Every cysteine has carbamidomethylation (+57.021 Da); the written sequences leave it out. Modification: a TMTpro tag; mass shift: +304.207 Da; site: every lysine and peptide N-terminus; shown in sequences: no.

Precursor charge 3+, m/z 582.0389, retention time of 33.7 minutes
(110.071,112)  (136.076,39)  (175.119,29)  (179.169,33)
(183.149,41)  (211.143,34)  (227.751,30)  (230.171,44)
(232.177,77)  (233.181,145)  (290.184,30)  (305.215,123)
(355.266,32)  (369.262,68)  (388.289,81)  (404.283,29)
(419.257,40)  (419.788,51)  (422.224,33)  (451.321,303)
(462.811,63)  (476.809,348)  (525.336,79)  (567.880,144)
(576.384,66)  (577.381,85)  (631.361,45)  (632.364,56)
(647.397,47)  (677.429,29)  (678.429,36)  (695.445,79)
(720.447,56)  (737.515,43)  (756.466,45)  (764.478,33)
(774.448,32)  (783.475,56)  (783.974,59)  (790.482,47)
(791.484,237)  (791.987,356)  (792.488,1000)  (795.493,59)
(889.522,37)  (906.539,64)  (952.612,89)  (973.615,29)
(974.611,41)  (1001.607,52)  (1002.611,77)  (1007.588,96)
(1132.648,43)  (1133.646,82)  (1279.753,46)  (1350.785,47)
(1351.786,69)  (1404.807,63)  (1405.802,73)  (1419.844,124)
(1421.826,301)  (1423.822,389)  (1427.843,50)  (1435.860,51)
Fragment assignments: 792.488: y4, 476.809: b3^2+, 451.321: y1, 305.215: tag ion, 1007.588: y6, 952.612: b3, 525.336: b4^2+, 695.445: y3, 369.262: b1^2+, 906.539: y5, 419.788: b2^2+, 647.397: b6^2+, 737.515: b1, 889.522: y5-NH3, 678.429: y3-NH3
What it could be:
* KTNPLMK - 99%
Formula: C60[13C]21H141N13[15N]6O19S | Calculated mass: 1743.0898 Da | Mass error: +2.9 ppm | Species: Homo sapiens | Precursor neutral mass: 1743.095 Da | Order taken from the database: L5-M6

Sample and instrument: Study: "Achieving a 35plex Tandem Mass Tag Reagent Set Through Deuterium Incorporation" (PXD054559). Species: Homo sapiens. Sample conditions: material: cells. Cleaved with trypsin. The peptide ions were fragmented by HCD.